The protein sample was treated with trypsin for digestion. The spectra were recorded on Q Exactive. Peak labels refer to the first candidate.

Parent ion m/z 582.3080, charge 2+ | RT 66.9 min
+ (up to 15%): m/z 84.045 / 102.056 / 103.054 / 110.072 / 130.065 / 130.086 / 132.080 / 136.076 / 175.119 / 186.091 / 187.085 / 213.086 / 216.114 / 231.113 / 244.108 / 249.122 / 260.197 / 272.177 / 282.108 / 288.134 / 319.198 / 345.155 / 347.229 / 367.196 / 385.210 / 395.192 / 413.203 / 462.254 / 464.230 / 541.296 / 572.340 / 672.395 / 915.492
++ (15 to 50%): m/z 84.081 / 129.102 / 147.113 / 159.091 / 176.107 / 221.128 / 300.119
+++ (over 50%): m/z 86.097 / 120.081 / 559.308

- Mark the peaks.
  84.081: immonium K-NH3
86.097: immonium L/I
120.081: immonium F
129.102: y1-H2O
130.086: y1-NH3
147.113: y1
159.091: immonium W
213.086: int PD
216.114: int GW-CO
221.128: a2
231.113: b2-H2O
244.108: int GW
249.122: b2
260.197: y2
282.108: int PDS-H2O
288.134: b3-H2O
300.119: int PDS
345.155: int TGW
347.229: y3
413.203: int IPDS
462.254: y4
541.296: y5-H2O
559.308: y5
672.395: y6
915.492: y8

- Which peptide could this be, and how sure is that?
  FTGWIPDSLK 99%

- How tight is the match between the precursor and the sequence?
  The calculated m/z equals 582.3084; accordingly, the error equals -0.7 ppm.

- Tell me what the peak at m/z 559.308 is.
  m/z 559.308 is labelled y5, which refers to the last 5 residues (PDSLK), charge 1+.

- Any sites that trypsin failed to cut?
  It has none.

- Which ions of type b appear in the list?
  b2.